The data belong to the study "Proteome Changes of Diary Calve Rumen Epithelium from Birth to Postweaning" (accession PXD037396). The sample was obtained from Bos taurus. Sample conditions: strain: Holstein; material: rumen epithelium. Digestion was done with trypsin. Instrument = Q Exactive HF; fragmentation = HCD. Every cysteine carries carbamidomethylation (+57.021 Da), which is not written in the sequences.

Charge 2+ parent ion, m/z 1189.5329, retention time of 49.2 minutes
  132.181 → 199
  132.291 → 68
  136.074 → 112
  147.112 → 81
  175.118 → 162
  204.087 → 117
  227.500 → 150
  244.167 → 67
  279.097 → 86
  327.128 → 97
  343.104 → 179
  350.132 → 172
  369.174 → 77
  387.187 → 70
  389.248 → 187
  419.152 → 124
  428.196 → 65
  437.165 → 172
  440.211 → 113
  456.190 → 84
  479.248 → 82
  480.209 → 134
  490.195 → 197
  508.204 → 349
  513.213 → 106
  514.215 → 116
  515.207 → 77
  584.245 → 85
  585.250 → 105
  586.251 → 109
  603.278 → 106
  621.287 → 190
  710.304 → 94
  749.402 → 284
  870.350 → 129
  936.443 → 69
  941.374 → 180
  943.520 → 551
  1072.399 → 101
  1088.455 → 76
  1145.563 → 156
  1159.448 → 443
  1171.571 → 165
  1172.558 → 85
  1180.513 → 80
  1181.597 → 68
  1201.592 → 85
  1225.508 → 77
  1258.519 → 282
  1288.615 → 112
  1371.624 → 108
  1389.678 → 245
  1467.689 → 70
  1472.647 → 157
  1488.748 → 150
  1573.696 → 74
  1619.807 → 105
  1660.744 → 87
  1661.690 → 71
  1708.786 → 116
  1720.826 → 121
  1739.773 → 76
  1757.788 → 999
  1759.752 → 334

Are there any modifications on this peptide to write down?
No, nothing to report.

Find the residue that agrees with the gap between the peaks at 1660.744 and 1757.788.
Here the gap is 97.044, a match for proline (P) with its residue mass of 97.053.

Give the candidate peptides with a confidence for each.
1) SAYDALPSTTIVSMACCASGSTK - almost certain, 99%

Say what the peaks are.
1757.788 = y17 | 1159.448 = y11 | 508.204 = b5 | 1258.519 = y12 | 490.195 = b5-H2O | 621.287 = b6 | 941.374 = y9 | 350.132 = internal AYD | 437.165 = b4 | 1472.647 = y14 | 480.209 = a5 | 870.350 = y8 | 419.152 = b4-H2O | 136.074 = imm Y | 1371.624 = y13 | 603.278 = b6-H2O | 710.304 = y7 | 1660.744 = y16 | 279.097 = internal YD | 1201.592 = b12-H2O | 479.248 = y5 | 147.112 = y1 | 1180.513 = prec-H2O(2+) | 1739.773 = y17-H2O | 1573.696 = y15 | 387.187 = internal PSTT

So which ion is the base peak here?
Ion y17 is the peak at m/z 1757.788: the last 17 residues (PSTTIVSMACCASGSTK), charge 1+.

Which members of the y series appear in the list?
y1, y5, y7, y8, y9, y11, y12, y13, y14, y15, y16 and y17.

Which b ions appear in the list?
b4, b5 and b6.

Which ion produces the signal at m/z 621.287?
At m/z 621.287: b6, corresponding to the first 6 residues (SAYDAL), charge 1+.